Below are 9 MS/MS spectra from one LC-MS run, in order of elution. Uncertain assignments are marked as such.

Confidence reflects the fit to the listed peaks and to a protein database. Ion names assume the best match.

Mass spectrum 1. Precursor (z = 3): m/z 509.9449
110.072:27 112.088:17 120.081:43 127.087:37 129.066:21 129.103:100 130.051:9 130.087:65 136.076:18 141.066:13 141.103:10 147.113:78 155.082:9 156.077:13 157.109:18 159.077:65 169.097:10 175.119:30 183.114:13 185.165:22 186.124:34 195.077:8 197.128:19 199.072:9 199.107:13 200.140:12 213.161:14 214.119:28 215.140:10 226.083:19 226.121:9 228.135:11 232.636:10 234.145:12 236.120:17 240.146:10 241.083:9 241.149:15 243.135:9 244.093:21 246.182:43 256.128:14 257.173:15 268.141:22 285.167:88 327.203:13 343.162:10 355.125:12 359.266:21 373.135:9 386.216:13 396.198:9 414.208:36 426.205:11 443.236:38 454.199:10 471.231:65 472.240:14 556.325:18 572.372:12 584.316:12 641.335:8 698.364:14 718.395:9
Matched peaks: 112.088 = immonium R-NH3, 129.103 = y1-H2O, 130.087 = y1-NH3, 147.113 = y1, 236.120 = b3++, 246.182 = y2, 257.173 = a2, 268.141 = b2-NH3, 285.167 = b2, 327.203 = internal NVI, 343.162 = internal ENV, 355.125 = internal NEE-H2O, 359.266 = y3, 373.135 = internal NEE, 414.208 = b6++, 443.236 = a3, 471.231 = b3, 556.325 = a4, 572.372 = y5, 584.316 = b4, 698.364 = b5
Shortlist:
- RQE[Carbamidomethyl]INEENVIVK - 70%

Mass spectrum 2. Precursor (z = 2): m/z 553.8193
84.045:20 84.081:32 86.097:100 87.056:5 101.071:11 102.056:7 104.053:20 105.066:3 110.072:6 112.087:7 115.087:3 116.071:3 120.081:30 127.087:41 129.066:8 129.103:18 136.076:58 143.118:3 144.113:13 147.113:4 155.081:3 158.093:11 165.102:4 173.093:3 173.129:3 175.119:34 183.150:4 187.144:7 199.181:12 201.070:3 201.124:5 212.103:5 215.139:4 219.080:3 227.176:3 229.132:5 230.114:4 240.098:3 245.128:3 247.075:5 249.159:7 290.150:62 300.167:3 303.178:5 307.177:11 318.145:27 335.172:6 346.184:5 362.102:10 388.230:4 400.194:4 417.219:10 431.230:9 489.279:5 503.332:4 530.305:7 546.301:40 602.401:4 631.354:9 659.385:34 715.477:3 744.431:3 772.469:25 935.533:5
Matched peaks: 84.045 = immonium E-H2O, 84.081 = immonium K-NH3, 86.097 = immonium L/I, 87.056 = immonium N, 102.056 = immonium E, 112.087 = immonium R-NH3, 136.076 = immonium Y, 144.113 = a1, 158.093 = y1-NH3, 175.119 = y1, 307.177 = a2, 318.145 = b2-NH3, 335.172 = b2, 431.230 = b3-NH3, 659.385 = y5, 772.469 = y6, 935.533 = y7
Shortlist:
- K[Carbamyl]YLNEKLR - 90%

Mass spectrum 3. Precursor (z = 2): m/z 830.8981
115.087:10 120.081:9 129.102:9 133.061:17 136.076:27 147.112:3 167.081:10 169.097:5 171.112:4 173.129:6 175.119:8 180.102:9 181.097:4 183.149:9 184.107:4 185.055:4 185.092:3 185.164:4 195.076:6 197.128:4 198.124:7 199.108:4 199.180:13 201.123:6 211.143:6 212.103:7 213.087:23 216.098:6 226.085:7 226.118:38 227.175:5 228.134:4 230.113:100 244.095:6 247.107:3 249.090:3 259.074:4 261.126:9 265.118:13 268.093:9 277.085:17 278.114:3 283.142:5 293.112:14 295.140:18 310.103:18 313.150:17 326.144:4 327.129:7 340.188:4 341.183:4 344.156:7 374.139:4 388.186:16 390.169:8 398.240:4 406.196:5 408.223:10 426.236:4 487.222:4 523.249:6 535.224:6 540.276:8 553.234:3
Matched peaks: 133.061 = y1, 136.076 = immonium Y, 212.103 = y2-H2O, 213.087 = y2-NH3, 230.113 = y2, 265.118 = a2, 293.112 = b2, 295.140 = internal PQS-H2O, 313.150 = internal PQS, 326.144 = y3-H2O, 327.129 = y3-NH3, 340.188 = internal EPL, 344.156 = y3, 374.139 = internal M[Oxidation]EP, 388.186 = b3-H2O, 390.169 = internal LM[Oxidation]E, 406.196 = b3, 426.236 = internal LPQS, 487.222 = internal LM[Oxidation]EP, 535.224 = b4-H2O, 540.276 = internal PQSIN, 553.234 = b4
Shortlist:
- EYLM[Oxidation]EPLPQSINPN - 80%

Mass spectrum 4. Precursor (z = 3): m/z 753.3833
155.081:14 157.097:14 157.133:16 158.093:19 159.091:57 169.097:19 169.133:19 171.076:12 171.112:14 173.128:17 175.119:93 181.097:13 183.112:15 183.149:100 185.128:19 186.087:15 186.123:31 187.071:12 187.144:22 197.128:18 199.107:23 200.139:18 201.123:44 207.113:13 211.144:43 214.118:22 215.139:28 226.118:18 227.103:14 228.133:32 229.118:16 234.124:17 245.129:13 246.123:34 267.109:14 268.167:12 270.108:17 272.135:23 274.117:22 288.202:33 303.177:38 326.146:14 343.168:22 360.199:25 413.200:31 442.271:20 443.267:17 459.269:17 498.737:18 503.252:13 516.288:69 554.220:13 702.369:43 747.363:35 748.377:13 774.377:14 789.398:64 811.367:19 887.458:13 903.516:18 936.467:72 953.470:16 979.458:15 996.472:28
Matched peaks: 158.093 = y1-NH3, 159.091 = immonium W, 175.119 = y1, 187.144 = a2, 197.128 = b2-H2O, 215.139 = b2, 228.133 = internal GVA, 272.135 = y2-NH3, 343.168 = y3-NH3, 360.199 = y3, 459.269 = y4, 498.737 = b9++, 516.288 = y5, 702.369 = y6, 789.398 = y7, 936.467 = y8, 996.472 = b9
Shortlist:
- LTGK[Carbamyl]HETADINVFSWGVANR - 80%

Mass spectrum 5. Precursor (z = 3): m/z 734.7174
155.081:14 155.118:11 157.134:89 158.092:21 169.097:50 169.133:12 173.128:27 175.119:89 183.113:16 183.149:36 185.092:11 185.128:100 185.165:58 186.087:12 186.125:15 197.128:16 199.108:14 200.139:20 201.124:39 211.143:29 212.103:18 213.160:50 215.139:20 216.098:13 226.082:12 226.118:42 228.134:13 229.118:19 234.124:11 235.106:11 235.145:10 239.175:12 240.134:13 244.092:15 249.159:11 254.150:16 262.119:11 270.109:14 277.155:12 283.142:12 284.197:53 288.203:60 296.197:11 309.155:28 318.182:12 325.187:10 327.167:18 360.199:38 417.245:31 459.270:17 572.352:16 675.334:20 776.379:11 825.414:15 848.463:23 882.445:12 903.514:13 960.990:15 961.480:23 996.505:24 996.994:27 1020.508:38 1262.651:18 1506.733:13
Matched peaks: 158.092 = y1-NH3, 175.119 = y1, 183.149 = a2, 211.143 = b2, 226.118 = internal PAG, 288.203 = y2, 327.167 = internal PAGT, 417.245 = y3, 675.334 = y5, 825.414 = y13++, 960.990 = y16++, 996.505 = y17++
Shortlist:
- LPAGTIVYLVNRDDE[Methyl]DELR - 20%
- LPAGTIVYLVNRDDED[Methyl]ELR - 15%
The fragments leave the site open.

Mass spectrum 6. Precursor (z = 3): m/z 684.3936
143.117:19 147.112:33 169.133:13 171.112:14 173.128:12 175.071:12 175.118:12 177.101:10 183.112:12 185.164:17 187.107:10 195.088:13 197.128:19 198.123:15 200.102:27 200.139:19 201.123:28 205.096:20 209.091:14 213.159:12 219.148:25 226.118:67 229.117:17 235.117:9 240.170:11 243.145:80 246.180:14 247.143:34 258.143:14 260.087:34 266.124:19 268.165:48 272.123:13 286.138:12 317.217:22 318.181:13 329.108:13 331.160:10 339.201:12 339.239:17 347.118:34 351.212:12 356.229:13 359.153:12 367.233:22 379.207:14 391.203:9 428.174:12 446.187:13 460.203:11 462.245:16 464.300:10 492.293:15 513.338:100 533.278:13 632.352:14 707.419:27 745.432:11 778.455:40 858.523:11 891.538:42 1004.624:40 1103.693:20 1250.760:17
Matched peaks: 147.112 = y1, 226.118 = b2-NH3, 243.145 = b2, 246.180 = y2, 260.087 = internal SGD, 266.124 = internal AGH, 268.165 = internal PVA, 272.123 = internal GDV, 317.217 = y3, 339.201 = b3-NH3, 347.118 = internal SSGD, 356.229 = b3, 359.153 = internal SGDV, 367.233 = internal PVAV, 379.207 = internal LAGH, 513.338 = y5, 707.419 = y7, 778.455 = y8, 891.538 = y9, 1004.624 = y10, 1103.693 = y11, 1250.760 = y12
Shortlist:
- AK[Carbamyl]LSSGDVFVILAGHPVAVK - 85%

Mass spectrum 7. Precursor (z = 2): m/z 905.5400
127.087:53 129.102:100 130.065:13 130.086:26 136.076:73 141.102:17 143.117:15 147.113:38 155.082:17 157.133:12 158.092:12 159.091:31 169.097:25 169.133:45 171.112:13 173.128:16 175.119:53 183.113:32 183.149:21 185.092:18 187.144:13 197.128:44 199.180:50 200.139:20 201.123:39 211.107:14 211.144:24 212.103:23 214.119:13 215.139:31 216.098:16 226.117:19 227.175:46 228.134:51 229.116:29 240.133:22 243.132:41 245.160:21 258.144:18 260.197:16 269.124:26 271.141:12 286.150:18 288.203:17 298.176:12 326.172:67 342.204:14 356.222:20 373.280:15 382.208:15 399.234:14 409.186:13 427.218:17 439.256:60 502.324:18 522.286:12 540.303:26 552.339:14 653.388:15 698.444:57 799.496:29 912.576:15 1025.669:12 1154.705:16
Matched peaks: 129.102 = y1-H2O, 130.086 = y1-NH3, 147.113 = y1, 200.139 = a2, 211.107 = b2-NH3, 228.134 = b2, 240.133 = internal GTV-H2O, 258.144 = internal GTV, 260.197 = y2, 298.176 = internal TPV, 326.172 = internal PVE, 342.204 = internal VEI, 373.280 = y3, 382.208 = b3-NH3, 399.234 = b3, 427.218 = internal TPVE, 439.256 = internal PVEL, 502.324 = y4, 552.339 = internal PVELI, 698.444 = y6, 799.496 = y7, 912.576 = y8, 1025.669 = y9, 1154.705 = y10
Shortlist:
- INK[Carbamyl]GTVEIITPVELIK - 90%

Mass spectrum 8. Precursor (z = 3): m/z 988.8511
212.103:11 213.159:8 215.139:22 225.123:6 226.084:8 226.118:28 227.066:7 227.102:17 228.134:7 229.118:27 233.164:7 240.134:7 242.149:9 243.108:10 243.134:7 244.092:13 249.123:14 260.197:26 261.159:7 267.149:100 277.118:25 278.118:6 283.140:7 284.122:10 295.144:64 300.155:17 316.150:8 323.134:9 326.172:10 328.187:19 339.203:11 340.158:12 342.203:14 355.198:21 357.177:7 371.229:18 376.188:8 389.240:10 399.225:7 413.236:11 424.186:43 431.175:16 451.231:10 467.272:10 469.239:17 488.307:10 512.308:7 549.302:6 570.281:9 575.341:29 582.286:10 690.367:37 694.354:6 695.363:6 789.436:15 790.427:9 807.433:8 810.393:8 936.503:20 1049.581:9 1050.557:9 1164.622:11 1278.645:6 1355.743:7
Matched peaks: 212.103 = internal NP, 215.139 = internal IT, 225.123 = internal EI-H2O, 226.118 = internal PQ, 227.102 = internal PE, 229.118 = internal DL, 233.164 = internal IF-CO, 242.149 = internal QL, 243.134 = internal EI, 244.092 = internal QD, 249.123 = internal FE-CO, 260.197 = y2, 261.159 = internal IF, 267.149 = a2, 277.118 = internal FE, 295.144 = b2, 316.150 = internal SVE, 339.203 = internal PQL, 342.203 = internal LDI, 355.198 = internal PEK, 357.177 = internal LQD, 371.229 = y3-H2O, 376.188 = internal DIF, 389.240 = y3, 424.186 = b3, 431.175 = internal N[Deamidated]SVE, 469.239 = internal PEKN, 488.307 = y4, 575.341 = y5, 582.286 = internal PQLQD, 690.367 = y6, 694.354 = internal PEKNPQ, 789.436 = y7, 936.503 = y8, 1049.581 = y9, 1164.622 = y10
Shortlist:
- FFEITPEKNPQLQDLDIFVN[Deamidated]SVEIK - 90%

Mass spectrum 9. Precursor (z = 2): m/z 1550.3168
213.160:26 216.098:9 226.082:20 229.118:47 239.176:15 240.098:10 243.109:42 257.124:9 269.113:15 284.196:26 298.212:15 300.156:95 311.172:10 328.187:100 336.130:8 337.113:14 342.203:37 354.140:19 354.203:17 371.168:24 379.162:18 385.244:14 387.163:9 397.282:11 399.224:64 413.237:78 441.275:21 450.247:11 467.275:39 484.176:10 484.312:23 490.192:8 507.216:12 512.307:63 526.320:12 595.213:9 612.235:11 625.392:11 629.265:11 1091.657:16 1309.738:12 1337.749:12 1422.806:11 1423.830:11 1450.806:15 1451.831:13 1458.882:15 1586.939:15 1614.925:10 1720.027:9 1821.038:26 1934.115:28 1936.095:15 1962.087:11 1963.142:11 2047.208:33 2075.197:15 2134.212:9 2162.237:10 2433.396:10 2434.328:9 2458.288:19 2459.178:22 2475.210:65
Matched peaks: 213.160 = b2, 269.113 = y2, 298.212 = internal LAI, 300.156 = internal DLA, 311.172 = internal PVN, 328.187 = b3, 342.203 = internal LDL, 371.168 = internal QNQ, 379.162 = y3-H2O, 387.163 = internal SGNQ, 413.237 = internal LDLA, 441.275 = b4, 467.275 = internal PVNR, 484.312 = a5, 507.216 = y4-H2O, 512.307 = b5, 625.392 = b6, 1091.657 = b10, 1586.939 = a15, 1614.925 = b15, 2047.208 = a19, 2075.197 = b19, 2162.237 = b20
Shortlist:
- VLDLAIPVNRPGQLQSFLLSGNQNQQSY - 90%

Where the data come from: Protease for the digest: trypsin. The peptide ions were fragmented by HCD.